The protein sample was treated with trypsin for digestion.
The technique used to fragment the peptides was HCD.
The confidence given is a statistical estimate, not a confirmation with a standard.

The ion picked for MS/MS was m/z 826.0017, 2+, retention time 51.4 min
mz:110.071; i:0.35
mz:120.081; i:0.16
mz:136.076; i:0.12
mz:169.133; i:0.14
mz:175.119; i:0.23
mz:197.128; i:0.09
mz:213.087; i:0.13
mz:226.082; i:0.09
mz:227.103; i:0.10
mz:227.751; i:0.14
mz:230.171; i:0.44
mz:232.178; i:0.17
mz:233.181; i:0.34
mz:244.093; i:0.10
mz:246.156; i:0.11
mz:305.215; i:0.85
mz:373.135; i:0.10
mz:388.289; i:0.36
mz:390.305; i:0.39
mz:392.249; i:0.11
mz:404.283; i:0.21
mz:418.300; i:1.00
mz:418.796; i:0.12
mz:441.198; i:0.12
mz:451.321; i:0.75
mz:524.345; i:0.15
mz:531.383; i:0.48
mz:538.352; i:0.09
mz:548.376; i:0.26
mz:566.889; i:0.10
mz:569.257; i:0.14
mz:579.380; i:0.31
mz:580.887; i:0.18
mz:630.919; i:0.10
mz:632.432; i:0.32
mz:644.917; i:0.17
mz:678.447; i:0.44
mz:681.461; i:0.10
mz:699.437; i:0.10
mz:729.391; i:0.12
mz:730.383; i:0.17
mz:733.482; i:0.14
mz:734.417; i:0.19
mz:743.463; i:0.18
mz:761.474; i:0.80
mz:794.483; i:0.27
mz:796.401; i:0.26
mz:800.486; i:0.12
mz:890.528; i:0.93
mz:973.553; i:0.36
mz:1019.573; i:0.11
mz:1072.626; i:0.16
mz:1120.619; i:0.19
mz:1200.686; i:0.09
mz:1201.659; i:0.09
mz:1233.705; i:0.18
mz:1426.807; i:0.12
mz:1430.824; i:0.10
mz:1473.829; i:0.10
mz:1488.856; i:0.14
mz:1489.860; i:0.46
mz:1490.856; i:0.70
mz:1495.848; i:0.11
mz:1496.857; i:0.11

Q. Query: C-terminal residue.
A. Lysine, symbol K.

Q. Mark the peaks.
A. 451.32 (y1 +K[TMTpro]), 579.38 (y2 +Q), 678.45 (y3 +V), 890.53 (y5 +PD), 1019.57 (y6 +E), 1120.62 (y7 +T), 1233.71 (y8 +L), 418.30 (b1 +[TMTpro]-L), 531.38 (b2 +L), 632.43 (b3 +T), 761.47 (b4 +E), 973.55 (b6 +PD), 1072.63 (b7 +V), 1200.69 (b8 +Q), 743.46 (b4-H2O), 390.31 (a1), 733.48 (a4), 213.09 (int(PD)), 227.10 (int(EP)), 441.20 (int(EPDV)), 305.22 (whole tag)

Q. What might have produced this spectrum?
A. [TMTpro]-LLTEPDVQK[TMTpro]
Match probability: 99%
Alternative assignments: none

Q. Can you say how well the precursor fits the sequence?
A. The computed m/z is 825.9997; the error is therefore +2.4 ppm.

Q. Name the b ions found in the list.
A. b1, b2, b3, b4, b6, b7 and b8.

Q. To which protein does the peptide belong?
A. Neurobeachin-like protein 2 (NBEAL2, Q6ZNJ1), residues 363 to 371.